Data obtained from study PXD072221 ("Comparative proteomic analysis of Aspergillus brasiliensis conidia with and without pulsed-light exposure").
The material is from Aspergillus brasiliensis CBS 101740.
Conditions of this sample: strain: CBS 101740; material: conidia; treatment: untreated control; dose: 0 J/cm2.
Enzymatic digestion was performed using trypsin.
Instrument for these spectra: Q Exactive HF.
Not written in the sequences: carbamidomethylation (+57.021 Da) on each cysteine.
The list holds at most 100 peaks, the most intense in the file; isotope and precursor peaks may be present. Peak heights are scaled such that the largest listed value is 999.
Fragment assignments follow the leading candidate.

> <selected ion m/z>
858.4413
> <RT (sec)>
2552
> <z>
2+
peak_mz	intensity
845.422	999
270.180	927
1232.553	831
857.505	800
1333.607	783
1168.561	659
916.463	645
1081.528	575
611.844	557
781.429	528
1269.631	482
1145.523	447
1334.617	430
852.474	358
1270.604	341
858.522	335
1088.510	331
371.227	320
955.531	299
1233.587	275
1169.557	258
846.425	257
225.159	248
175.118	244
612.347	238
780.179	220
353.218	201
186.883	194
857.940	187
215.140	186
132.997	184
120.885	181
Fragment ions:
ion	m/z
y1	175.118
y8	845.422
y9	916.463
y11	1088.510
y12	1145.523
y13	1232.553
y14	1333.607
b3	270.180
y8-CH4SO	781.429
y12-CH4SO	1081.528
y13-CH4SO	1168.561
int. LT	215.140
int. GVLT	371.227
y8 M+1	846.425
y13-CH4SO M+1	1169.557
y14 M+1	1334.617
Best hit: IGVLTSGGDAPGM(ox)NGVVR, strong, 90%
Modified residues: oxidation on M13 | Chemical formula: C71H122N22O25S | Monoisotopic mass: 1714.8672 Da | Precursor mass error: +0.5 ppm | Matched intensity: 62% | Backbone bonds with an ion: 8 of 17 | Protein's organism: Aspergillus brasiliensis | Observed mass: 1714.868 Da | Order taken from the database: I1-V3, G8-D9, P11-V17